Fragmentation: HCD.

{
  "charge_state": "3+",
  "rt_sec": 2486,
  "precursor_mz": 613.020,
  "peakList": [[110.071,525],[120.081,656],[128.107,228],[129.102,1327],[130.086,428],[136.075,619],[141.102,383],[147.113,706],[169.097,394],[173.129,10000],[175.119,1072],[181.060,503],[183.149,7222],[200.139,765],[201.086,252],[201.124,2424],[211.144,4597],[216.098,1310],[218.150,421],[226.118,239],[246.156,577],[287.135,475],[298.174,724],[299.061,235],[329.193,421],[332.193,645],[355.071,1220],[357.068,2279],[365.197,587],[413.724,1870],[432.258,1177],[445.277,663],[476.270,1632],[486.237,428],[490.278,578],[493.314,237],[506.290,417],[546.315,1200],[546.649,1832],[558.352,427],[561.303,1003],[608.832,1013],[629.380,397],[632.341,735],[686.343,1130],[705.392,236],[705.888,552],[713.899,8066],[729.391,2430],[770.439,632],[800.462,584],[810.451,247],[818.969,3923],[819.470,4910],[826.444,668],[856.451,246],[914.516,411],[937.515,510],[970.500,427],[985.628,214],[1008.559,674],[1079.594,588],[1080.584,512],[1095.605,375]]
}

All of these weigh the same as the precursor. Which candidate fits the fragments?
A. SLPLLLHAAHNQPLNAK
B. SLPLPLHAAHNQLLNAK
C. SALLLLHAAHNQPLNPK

Option B: SLPLPLHAAHNQLLNAK.

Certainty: firm, 99%
Fragment ions: y1+ = 147.113; y2+ = 218.150; y3+ = 332.193; y4+ = 445.277; y7+ = 800.462; y8+ = 937.515; y9+ = 1008.559; y10+ = 1079.594; y11++ = 608.832; y13++ = 713.899; y14++ = 770.439; y15++ = 818.969; y15+++ = 546.315; b2+ = 201.124; b3+ = 298.174; b15++ = 810.451; y1-H2O+ = 129.102; y1-NH3+ = 130.086; y2-H2O+ = 200.139; y13-NH3++ = 705.392; a2+ = 173.129; LP-CO internal = 183.149; LP internal = 211.144; PLHAA internal = 490.278; PLPLHA internal = 629.380; imm. H = 110.071; y15+++ M+1 = 546.649; y15++ M+1 = 819.470